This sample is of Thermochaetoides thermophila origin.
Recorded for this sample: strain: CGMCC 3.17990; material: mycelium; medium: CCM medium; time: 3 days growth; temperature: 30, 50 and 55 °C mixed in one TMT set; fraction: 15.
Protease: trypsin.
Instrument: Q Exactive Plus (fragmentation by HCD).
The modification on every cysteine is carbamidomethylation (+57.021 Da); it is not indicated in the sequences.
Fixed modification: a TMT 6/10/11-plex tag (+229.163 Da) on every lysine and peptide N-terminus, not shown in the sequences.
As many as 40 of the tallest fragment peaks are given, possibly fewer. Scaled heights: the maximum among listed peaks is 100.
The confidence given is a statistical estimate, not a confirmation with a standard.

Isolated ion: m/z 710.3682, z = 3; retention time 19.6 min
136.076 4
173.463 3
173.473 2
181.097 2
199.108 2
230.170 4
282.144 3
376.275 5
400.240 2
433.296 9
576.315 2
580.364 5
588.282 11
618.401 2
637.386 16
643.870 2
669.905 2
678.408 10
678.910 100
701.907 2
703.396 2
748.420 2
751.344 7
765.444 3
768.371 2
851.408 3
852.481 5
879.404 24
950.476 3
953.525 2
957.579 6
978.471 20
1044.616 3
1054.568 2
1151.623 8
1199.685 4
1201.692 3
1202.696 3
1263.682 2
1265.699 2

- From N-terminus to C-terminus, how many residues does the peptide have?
  The peptide has 15 residues.

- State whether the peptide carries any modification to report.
  No reportable modification.

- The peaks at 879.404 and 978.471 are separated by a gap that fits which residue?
  Difference 99.067, in line with valine (V) (residue mass 99.068).

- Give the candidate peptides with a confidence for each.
  NEDYQVPTTSQGFGK [firm]

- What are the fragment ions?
  Y immonium 136.076; int(PT-H2O) 181.097; int(PT) 199.108; whole tag 230.170; y1 376.275; y2 433.296; y9^2 576.315; y3 580.364; b3 588.282; y4 637.386; y5-NH3 748.420; b4 751.344; y5 765.444; a5 851.408; y6 852.481; b5 879.404; a6 950.476; y7 953.525; b6 978.471; y8 1054.568; y9 1151.623